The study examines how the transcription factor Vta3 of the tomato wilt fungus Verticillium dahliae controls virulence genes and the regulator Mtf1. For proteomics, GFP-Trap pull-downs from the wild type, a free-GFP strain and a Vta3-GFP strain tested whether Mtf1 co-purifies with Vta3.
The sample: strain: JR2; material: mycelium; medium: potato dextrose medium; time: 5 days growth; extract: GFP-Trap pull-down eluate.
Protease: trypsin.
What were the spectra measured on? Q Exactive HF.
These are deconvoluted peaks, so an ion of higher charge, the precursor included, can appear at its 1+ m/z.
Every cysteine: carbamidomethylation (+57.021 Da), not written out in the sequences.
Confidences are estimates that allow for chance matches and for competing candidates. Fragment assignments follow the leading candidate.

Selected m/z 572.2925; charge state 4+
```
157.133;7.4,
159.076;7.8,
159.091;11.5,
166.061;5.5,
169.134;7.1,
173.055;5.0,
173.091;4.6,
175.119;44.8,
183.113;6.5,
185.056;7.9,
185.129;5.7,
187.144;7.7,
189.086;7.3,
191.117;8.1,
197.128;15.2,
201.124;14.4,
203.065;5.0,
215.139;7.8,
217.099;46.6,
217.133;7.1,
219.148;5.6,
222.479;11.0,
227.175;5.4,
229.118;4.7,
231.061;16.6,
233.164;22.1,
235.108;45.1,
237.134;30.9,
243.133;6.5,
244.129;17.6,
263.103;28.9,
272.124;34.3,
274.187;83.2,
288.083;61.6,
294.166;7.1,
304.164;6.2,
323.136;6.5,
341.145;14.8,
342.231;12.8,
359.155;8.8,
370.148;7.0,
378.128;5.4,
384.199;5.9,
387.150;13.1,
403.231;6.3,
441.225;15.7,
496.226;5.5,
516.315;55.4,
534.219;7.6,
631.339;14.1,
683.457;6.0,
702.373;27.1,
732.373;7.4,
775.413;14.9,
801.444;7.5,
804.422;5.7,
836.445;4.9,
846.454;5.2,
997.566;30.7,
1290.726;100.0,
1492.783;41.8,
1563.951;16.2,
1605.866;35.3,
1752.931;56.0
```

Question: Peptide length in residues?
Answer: Peptide length = 20 residues.

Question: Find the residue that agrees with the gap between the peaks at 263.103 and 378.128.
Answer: The spacing of 115.025 matches aspartate (D), whose residue mass is 115.027.

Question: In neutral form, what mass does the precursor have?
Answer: 2285.141 Da, calculated as (m/z − 1.00728) × 4.

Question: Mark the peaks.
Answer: 169.134 -> PV-CO internal, 173.055 -> DG internal, 175.119 -> y1, 183.113 -> LS-H2O internal, 185.056 -> SD-H2O internal, 197.128 -> PV internal, 201.124 -> LS internal, 203.065 -> SD internal, 215.139 -> LE-CO internal, 229.118 -> DL internal, 231.061 -> DD internal, 235.108 -> a2, 243.133 -> LE internal, 263.103 -> b2, 272.124 -> DGV internal, 274.187 -> y2, 288.083 -> DDG internal, 294.166 -> HR internal, 304.164 -> GVF internal, 378.128 -> b3, 387.150 -> DDGV internal, 403.231 -> y3, 496.226 -> SDHR internal, 516.315 -> y4, 534.219 -> b5, 631.339 -> y5, 702.373 -> y6, 801.444 -> y7, 997.566 -> y9, 1290.726 -> y11, 1492.783 -> y13, 1605.866 -> y14, 1752.931 -> y15

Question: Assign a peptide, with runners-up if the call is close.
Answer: FDDGVFLSDHRPVVADLEVR, probability 0.99